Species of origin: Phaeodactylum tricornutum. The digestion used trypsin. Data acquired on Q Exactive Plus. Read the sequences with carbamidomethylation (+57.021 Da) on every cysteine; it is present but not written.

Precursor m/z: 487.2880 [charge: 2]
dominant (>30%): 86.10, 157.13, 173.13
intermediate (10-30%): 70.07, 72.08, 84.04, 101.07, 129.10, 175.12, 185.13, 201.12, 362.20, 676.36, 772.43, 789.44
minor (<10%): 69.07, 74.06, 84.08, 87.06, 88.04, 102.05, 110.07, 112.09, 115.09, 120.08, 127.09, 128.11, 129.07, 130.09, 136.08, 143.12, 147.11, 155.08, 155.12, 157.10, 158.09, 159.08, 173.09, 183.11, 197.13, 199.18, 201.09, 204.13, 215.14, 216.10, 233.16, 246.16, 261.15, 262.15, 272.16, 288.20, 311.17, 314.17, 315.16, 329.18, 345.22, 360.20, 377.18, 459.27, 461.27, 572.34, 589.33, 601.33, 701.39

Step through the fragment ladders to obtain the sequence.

Neutral mass 972.561 Da (precursor m/z 487.2880, 2+).

Take water plus a proton (19.018) as the start and read the y series from the C-terminus:
y1 147.11: +128.09 = K
y2 204.13: +57.02 = G
y3 261.15: +57.02 = G
y4 362.20: +101.05 = T
y5 461.27: +99.07 = V
y6 589.33: +128.06 = Q
y7 676.36: +87.03 = S
y8 789.44: +113.08 = L/I
What remains between the final y ion and the whole peptide (MH+)? 184.13 = tentatively A + L/I, order unknown

That gives [gap 184.13]LSQVTGGK; these steps do not settle the rest. Read L as L or I.

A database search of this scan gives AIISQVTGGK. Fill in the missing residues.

Gap 184.13 -> AI (184.121)
Whole peptide: calculated 972.560 Da, measured 972.561.

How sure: 99%
Ion assignments: imm V at 72.08 | imm T at 74.06 | imm Q-NH3 at 84.04 | imm K-NH3 at 84.08 | imm L/I at 86.10 | imm Q at 101.07 | y1-H2O at 129.10 | y1-NH3 at 130.09 | y1 at 147.11 | a2 at 157.13 | TG internal at 159.08 | IS-CO internal at 173.13 | IS-H2O internal at 183.11 | b2 at 185.13 | IS internal at 201.12 | y2 at 204.13 | SQ internal at 216.10 | y3 at 261.15 | ISQ-H2O internal at 311.17 | SQV internal at 315.16 | ISQ internal at 329.18 | y4 at 362.20 | y5 at 461.27 | y6 at 589.33 | y7 at 676.36 | y8 at 789.44